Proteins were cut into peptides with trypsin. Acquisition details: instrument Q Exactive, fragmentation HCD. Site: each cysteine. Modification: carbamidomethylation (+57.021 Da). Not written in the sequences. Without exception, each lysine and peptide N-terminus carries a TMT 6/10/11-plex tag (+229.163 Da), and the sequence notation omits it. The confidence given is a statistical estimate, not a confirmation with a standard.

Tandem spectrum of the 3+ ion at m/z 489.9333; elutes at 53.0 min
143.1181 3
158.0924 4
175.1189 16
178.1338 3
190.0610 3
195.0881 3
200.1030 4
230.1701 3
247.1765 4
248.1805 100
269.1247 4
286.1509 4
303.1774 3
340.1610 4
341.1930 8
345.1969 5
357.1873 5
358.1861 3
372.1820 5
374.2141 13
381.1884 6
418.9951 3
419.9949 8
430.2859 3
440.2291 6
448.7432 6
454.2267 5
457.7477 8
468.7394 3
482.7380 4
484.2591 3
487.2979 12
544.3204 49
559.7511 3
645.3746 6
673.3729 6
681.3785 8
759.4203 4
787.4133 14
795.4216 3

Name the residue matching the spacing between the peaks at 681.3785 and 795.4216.
It works out to 114.0431, which fits asparagine (N) (residue mass 114.0429).

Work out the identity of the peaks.
y1 175.1189
y2 303.1774
y3 374.2141
y4 487.2979
y6 681.3785
y6^2 341.1930
y7 795.4216
b2 430.2859
b4 673.3729
b5 787.4133
y1-NH3 158.0924
y2-NH3 286.1509
y3-NH3 357.1873
b6-NH3^2 454.2267
b7-NH3^2 482.7380
a4 645.3746
a5 759.4203
precursor-NH3^3 484.2591
int HG 195.0881
int AQ 200.1030
cleaved tag 230.1701

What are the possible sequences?
LSNENHGIAQR
Assignment confidence: very high, 99%

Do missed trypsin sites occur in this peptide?
No missed cleavages.

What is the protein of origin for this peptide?
Inter-alpha-trypsin inhibitor heavy chain H2 (ITIH2, P19823), residues 465 to 475.

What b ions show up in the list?
b2, b4 and b5.